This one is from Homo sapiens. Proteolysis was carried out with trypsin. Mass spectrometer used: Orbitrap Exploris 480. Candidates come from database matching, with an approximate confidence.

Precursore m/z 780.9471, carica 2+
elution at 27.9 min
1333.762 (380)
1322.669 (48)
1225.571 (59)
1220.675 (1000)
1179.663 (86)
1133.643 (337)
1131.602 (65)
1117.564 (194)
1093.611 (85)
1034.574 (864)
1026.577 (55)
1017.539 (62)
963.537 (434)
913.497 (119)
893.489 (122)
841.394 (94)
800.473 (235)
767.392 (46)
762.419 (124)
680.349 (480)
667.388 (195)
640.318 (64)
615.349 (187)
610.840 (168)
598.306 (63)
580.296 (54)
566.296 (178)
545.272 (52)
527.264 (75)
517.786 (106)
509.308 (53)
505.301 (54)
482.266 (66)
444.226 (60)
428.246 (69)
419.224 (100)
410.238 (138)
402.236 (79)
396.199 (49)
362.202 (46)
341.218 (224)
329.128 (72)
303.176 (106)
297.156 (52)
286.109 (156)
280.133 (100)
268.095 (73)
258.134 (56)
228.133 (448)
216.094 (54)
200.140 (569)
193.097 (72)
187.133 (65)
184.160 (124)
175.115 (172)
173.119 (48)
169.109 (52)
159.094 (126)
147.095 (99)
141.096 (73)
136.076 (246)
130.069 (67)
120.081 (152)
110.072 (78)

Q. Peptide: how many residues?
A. It contains 14 residues.

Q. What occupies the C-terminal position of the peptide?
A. R, that is, arginine.

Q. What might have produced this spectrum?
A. NLLSVAYK[+57.0215]NVVGAR, highly likely, 90%

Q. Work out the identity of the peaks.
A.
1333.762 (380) y_12
1322.669 (48) none
1225.571 (59) none
1220.675 (1000) y_11
1179.663 (86) none
1133.643 (337) y_10
1131.602 (65) none
1117.564 (194) none
1093.611 (85) none
1034.574 (864) y_9
1026.577 (55) none
1017.539 (62) y_9-NH3
963.537 (434) y_8
913.497 (119) none
893.489 (122) none
841.394 (94) none
800.473 (235) y_7
767.392 (46) none
762.419 (124) none
680.349 (480) none
667.388 (195) y_12(2+)
640.318 (64) none
615.349 (187) y_6
610.840 (168) y_11(2+)
598.306 (63) none
580.296 (54) none
566.296 (178) none
545.272 (52) none
527.264 (75) none
517.786 (106) y_9(2+)
509.308 (53) b_5-H2O
505.301 (54) none
482.266 (66) y_8(2+)
444.226 (60) none
428.246 (69) b_4
419.224 (100) none
410.238 (138) b_4-H2O
402.236 (79) none
396.199 (49) none
362.202 (46) none
341.218 (224) b_3
329.128 (72) none
303.176 (106) y_3
297.156 (52) none
286.109 (156) none
280.133 (100) none
268.095 (73) none
258.134 (56) none
228.133 (448) b_2
216.094 (54) none
200.140 (569) a_2
193.097 (72) none
187.133 (65) none
184.160 (124) none
175.115 (172) none
173.119 (48) none
169.109 (52) none
159.094 (126) none
147.095 (99) none
141.096 (73) none
136.076 (246) imm(Y)
130.069 (67) none
120.081 (152) none
110.072 (78) none

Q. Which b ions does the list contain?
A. b2, b3 and b4.

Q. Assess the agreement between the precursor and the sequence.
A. The m/z calculates to 780.9465, so the error is +0.8 ppm.